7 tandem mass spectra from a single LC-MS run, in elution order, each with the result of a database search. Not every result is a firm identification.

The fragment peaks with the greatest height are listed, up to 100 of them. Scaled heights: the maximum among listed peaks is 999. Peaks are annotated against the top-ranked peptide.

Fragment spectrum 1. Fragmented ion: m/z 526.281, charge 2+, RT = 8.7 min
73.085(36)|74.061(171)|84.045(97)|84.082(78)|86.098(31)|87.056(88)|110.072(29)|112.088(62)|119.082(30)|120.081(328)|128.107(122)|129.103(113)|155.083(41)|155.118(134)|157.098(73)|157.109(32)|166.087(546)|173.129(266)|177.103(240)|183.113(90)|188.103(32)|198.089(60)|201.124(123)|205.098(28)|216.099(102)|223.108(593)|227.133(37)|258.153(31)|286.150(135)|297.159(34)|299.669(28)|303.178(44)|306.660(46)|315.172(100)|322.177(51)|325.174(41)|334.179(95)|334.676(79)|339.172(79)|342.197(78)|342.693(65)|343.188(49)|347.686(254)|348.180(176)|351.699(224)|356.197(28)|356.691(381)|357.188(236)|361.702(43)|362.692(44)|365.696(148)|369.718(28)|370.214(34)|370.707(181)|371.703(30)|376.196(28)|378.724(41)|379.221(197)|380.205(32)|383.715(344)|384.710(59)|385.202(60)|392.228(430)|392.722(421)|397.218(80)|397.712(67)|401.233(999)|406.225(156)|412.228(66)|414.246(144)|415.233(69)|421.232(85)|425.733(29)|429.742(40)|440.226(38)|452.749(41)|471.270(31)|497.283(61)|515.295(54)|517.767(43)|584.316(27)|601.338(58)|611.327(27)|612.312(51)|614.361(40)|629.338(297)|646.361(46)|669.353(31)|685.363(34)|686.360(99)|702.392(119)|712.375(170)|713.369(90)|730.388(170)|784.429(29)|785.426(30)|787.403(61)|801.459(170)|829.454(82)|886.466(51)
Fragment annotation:
166.087	y1 +F
223.108	y2 +G
322.177	y3 +V
383.715	y7²⁺
286.150	b2 +RE
414.246	b3 +K
515.295	b4 +T
258.153	b4²⁺
629.338	b5 +N
315.172	b5²⁺
730.388	b6 +T
365.696	b6²⁺
829.454	b7 +V
415.233	b7²⁺
886.466	b8 +G
205.098	y2-H2O
397.218	b3-NH3
497.283	b4-H2O
611.327	b5-H2O
612.312	b5-NH3
306.660	b5-NH3²⁺
712.375	b6-H2O
356.691	b6-H2O²⁺
357.188	b6-NH3²⁺
406.225	b7-H2O²⁺
601.338	a5
702.392	a6
801.459	a7
517.767	p-NH3²⁺
74.061	imm T
84.045	imm E-H2O
84.082	imm K-NH3
87.056	imm N
112.088	imm R-NH3
120.081	imm F
Assignment: REKTNTVGF - 0.99
Modifications: none
Elemental formula: C45H74N14O15
Protein: Large ribosomal subunit protein uL23 (rplW, A0A0K2G9I7)

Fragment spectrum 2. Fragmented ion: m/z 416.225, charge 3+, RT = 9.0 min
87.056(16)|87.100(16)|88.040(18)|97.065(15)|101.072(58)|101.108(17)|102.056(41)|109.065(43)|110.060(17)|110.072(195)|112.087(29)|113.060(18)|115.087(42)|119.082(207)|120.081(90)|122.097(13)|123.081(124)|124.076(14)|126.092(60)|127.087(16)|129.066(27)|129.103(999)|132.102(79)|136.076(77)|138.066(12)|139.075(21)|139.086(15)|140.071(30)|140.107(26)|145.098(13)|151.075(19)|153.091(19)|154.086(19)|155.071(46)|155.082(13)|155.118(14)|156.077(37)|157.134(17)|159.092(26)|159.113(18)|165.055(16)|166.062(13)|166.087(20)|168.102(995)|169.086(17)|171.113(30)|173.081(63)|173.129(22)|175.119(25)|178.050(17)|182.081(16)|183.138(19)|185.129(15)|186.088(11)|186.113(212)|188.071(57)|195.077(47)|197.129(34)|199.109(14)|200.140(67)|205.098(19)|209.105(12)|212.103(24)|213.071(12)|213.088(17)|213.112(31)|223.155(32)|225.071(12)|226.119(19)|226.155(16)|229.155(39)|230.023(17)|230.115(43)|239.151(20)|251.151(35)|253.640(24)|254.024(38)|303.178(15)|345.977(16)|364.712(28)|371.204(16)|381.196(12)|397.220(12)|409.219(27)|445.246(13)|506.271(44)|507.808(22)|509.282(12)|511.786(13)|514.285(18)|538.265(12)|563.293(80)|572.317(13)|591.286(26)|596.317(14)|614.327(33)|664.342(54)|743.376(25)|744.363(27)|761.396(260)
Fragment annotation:
166.087	y1 +F
409.219	y3 +SR
506.271	y4 +P
253.640	y4²⁺
563.293	y5 +G
664.342	y6 +T
761.396	y7 +P
381.196	y7²⁺
445.246	y8²⁺ +K
509.282	y10²⁺ +GA
230.115	b2 +TQ
371.204	b8²⁺
743.376	y7-H2O
744.363	y7-NH3
212.103	b2-H2O
213.088	b2-NH3
101.072	imm Q
101.108	imm K
112.087	imm R-NH3
120.081	imm F
Assignment: TQGAKPTGPSRF - 0.90
Modifications: none
Elemental formula: C54H87N17O17
Protein: DNA-directed RNA polymerase subunit omega (rpoZ, A0A0K2GC18)

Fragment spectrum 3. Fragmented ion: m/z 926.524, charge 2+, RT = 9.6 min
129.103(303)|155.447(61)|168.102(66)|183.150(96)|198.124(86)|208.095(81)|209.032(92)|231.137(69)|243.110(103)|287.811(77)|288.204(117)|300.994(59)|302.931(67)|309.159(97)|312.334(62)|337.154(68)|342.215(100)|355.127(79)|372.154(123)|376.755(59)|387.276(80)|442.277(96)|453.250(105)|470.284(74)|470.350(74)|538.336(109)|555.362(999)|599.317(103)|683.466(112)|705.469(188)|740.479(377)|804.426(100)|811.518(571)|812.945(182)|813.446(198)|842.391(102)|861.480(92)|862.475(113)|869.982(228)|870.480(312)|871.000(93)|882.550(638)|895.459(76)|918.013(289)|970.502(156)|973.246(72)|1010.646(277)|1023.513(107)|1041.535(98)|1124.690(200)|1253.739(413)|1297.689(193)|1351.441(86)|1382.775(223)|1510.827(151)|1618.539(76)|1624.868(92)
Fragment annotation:
288.204	y2 +RL
387.276	y3 +V
555.362	y5 +PA
683.466	y6 +K
740.479	y7 +G
811.518	y8 +A
882.550	y9 +A
1010.646	y10 +K
1124.690	y11 +N
1253.739	y12 +E
1382.775	y13 +E
1510.827	y14 +Q
1624.868	y15 +N
812.945	y15²⁺
862.475	y16²⁺ +V
342.215	b3 +KVN
599.317	b5 +QE
842.391	b7 +EN
970.502	b8 +K
1041.535	b9 +A
1297.689	b12 +AGK
538.336	y5-NH3
804.426	y15-NH3²⁺
453.250	b4-NH3
1023.513	b9-H2O
918.013	p-NH3²⁺
243.110	int. NQ
372.154	int. NQE
813.446	y15²⁺+i
Assignment: KVNQEENKAAGKPAVRL - 0.99
Modifications: none
Elemental formula: C79H138N26O25
Protein: ATP synthase subunit beta (atpD, A0A0K2G7Z8)

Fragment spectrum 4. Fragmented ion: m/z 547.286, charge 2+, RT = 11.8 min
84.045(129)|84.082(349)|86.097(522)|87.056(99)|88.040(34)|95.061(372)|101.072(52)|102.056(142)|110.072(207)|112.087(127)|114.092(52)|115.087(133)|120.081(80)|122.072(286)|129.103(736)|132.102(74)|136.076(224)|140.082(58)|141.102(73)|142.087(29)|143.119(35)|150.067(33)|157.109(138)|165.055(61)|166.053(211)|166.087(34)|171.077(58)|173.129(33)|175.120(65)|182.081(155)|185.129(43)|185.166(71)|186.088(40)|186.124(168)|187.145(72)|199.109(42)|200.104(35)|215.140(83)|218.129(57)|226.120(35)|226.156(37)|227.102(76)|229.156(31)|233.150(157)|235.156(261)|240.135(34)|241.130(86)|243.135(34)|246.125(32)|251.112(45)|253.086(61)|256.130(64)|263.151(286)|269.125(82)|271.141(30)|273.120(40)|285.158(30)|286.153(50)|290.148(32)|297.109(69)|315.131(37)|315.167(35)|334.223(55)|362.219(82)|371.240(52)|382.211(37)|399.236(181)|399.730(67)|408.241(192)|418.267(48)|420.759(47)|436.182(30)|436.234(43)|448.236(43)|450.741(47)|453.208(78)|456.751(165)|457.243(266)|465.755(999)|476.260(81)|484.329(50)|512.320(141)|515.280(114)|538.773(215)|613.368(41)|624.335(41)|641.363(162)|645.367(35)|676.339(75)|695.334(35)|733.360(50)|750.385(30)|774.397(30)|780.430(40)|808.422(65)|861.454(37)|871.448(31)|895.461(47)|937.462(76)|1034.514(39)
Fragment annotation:
182.081	y1 +Y
297.109	y2 +D
453.208	y3 +R
695.334	y5 +IE
808.422	y6 +I
937.462	y7 +E
286.153	b2 +RE
399.236	b3 +I
512.320	b4 +I
641.363	b5 +E
456.751	b7²⁺ +RD
436.182	y3-NH3
269.125	b2-NH3
382.211	b3-NH3
624.335	b5-NH3
895.461	b7-NH3
448.236	b7-NH3²⁺
371.240	a3
613.368	a5
538.773	p-NH3²⁺
84.045	imm E-H2O
86.097	imm L/I
88.040	imm D
102.056	imm E
112.087	imm R-NH3
136.076	imm Y
Assignment: REIIERDY - 0.99
Modifications: none
Elemental formula: C47H76N14O16
Protein: Small ribosomal subunit protein uS13 (rpsM, A0A0K2G9N0)

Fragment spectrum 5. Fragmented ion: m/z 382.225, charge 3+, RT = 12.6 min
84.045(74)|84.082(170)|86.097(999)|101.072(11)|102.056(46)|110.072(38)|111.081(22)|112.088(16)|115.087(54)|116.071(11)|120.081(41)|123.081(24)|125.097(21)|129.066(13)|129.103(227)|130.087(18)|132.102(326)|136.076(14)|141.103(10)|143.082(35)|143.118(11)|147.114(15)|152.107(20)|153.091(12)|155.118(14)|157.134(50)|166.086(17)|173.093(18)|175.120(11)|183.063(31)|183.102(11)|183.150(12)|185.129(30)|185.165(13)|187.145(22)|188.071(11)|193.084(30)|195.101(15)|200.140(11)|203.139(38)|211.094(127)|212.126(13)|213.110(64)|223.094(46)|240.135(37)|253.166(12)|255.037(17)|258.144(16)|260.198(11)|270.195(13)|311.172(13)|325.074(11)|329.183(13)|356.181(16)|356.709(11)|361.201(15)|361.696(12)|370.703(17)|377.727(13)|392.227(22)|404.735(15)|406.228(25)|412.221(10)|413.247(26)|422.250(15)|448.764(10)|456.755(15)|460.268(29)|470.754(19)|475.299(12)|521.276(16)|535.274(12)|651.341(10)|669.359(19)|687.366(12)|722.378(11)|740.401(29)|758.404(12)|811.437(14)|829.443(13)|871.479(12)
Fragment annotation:
132.102	y1 +L
203.139	y2 +A
258.144	b2 +EK
687.366	b6
871.479	b8 +IA
185.129	y2-H2O
240.135	b2-H2O
669.359	b6-H2O
102.056	a1
115.087	int. AA-CO
143.082	int. AA
173.093	int. TA
84.045	imm E-H2O
84.082	imm K-NH3
86.097	imm L/I
Assignment: EKEKTAIAAAL - 0.95
Modifications: none
Elemental formula: C50H89N13O17
Protein: OmpA-like domain-containing protein (NITMOv2_2507, A0A0K2GD97)

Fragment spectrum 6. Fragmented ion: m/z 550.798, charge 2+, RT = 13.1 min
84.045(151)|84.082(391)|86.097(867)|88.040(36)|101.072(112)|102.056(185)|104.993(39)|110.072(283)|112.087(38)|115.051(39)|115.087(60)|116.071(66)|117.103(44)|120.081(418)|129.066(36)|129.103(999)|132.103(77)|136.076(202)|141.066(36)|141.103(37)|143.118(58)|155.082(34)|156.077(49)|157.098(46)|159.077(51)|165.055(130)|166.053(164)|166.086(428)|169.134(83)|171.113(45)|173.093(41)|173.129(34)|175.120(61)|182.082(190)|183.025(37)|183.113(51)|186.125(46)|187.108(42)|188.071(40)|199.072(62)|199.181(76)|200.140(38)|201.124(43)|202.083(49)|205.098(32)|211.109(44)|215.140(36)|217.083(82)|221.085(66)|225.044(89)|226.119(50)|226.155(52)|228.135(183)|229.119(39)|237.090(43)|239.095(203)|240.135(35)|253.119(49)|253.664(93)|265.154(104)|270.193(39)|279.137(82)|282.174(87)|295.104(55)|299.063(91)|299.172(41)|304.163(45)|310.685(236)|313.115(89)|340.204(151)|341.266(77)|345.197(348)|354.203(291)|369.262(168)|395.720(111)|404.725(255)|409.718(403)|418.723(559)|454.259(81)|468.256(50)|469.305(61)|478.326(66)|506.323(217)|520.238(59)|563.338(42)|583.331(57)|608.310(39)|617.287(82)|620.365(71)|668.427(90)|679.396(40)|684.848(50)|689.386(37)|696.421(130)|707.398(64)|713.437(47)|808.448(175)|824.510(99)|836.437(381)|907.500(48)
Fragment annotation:
166.086	y1 +F
265.154	y2 +V
270.193	b2 +RL
369.262	b3 +V
506.323	b4 +H
563.338	b5 +G
282.174	b5²⁺
620.365	b6 +G
310.685	b6²⁺
707.398	b7 +S
354.203	b7²⁺
836.437	b8 +E
418.723	b8²⁺
468.256	b9²⁺ +V
520.238	y5-H2O
689.386	b7-H2O
345.197	b7-H2O²⁺
409.718	b8-H2O²⁺
341.266	a3
478.326	a4
679.396	a7
808.448	a8
115.051	int. GG
199.072	int. SE-H2O
201.124	int. EV-CO
202.083	int. GGS
211.109	int. EV-H2O
217.083	int. SE
229.119	int. EV
84.045	imm E-H2O
86.097	imm L/I
102.056	imm E
110.072	imm H
112.087	imm R-NH3
120.081	imm F
Assignment: RLVHGGSEVF - 0.75; RIVHGGSEVF - 0.20

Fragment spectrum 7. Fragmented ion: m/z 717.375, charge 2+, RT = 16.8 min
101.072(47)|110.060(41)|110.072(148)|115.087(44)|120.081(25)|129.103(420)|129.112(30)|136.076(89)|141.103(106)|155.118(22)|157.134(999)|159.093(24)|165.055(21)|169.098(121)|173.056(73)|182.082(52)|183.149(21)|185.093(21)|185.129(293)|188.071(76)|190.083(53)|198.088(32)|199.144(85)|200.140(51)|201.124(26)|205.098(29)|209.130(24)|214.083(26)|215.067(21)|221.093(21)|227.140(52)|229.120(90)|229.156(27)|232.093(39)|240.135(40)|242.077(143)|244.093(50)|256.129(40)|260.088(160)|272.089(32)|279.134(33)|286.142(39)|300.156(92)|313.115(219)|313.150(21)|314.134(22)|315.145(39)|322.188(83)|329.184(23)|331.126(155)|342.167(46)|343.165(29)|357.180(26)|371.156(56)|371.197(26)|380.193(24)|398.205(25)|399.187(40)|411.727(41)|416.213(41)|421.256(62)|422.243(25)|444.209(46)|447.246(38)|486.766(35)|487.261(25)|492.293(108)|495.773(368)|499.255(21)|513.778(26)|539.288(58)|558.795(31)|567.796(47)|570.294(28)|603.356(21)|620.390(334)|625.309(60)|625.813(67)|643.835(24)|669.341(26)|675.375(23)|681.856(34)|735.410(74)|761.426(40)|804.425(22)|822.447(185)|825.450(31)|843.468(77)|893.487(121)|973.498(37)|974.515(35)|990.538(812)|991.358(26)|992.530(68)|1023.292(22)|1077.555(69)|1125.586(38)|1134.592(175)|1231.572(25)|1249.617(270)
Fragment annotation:
322.188	y2 +RF
421.256	y3 +V
492.293	y4 +A
620.390	y5 +K
735.410	y6 +D
822.447	y7 +S
411.727	y7²⁺
893.487	y8 +A
447.246	y8²⁺
990.538	y9 +P
495.773	y9²⁺
539.288	y10²⁺ +S
1134.592	y11 +G
567.796	y11²⁺
1249.617	y12 +D
625.309	y12²⁺
681.856	y13²⁺ +I
185.129	b2 +AI
300.156	b3 +D
357.180	b4 +G
444.209	b5 +S
603.356	y5-NH3
486.766	y9-H2O²⁺
487.261	y9-NH3²⁺
558.795	y11-H2O²⁺
157.134	a2
329.184	a4
416.213	a5
141.103	int. PA-CO
169.098	int. PA
173.056	int. DG
185.093	int. SP
200.140	int. KA
201.124	int. ID-CO
229.120	int. ID
242.077	int. DGS-H2O
256.129	int. SPA
260.088	int. DGS
286.142	int. IDG
313.150	int. GSPA
371.156	int. PASD
499.255	int. PASDK
120.081	imm F
129.112	imm R
625.813	y12²⁺+i
Assignment: AIDGSPASDKAVRF - 0.99
Modifications: none
Elemental formula: C62H100N18O21
Protein: Putative Universal stress protein UspA (NITMOv2_3819, A0A0K2GH77)

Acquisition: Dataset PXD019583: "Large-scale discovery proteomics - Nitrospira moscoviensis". Origin (species): Nitrospira moscoviensis. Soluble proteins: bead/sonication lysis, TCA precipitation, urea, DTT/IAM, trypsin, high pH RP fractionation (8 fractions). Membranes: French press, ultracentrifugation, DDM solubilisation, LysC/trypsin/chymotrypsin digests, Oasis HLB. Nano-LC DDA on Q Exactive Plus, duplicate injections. Conditions of this sample: strain: M-1; genome: NZ_CP011801.1; material: cells; medium: NOB mineral salts medium with nitrite; setting: membrane bioreactor, steady state; extract: membrane protein fraction (DDM solubilised). The proteins were cleaved with chymotrypsin.